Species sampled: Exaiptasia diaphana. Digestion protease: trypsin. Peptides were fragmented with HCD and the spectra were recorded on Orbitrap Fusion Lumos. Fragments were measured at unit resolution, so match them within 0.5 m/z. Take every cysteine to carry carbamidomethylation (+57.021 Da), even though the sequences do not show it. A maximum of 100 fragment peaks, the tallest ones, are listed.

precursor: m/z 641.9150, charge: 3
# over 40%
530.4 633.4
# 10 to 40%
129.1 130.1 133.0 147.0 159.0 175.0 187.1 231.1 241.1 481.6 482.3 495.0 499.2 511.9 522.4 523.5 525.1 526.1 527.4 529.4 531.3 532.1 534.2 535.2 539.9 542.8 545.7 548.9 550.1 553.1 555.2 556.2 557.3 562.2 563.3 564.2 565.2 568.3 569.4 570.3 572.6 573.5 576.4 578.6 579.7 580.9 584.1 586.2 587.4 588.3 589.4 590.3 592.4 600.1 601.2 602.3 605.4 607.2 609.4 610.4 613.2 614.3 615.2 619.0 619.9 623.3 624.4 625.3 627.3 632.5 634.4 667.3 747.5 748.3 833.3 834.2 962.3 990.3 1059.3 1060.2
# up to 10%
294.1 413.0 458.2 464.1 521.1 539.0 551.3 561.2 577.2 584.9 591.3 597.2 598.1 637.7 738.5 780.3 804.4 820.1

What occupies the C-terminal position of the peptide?
R, arginine.

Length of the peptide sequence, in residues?
It has 16 residues.

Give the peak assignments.
y1 (175.0), y3 (464.1), y10^2 (587.4), y11^2 (667.3), y12^2 (747.5), y14^2 (833.3), b11^2 (609.4), a2 (231.1), y8^2 or b8^2 (481.6), y9^2 or b9^2 (530.4), y8 or b8 (962.3), b9 or y9 (1059.3)

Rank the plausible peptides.
EEGDCCNPPGTKDECR - 99%

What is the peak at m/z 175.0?
The m/z 175.0 peak is y1, meaning the last residue (R), charge 1+.

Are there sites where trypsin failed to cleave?
1 missed: after K12.

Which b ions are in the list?
b11.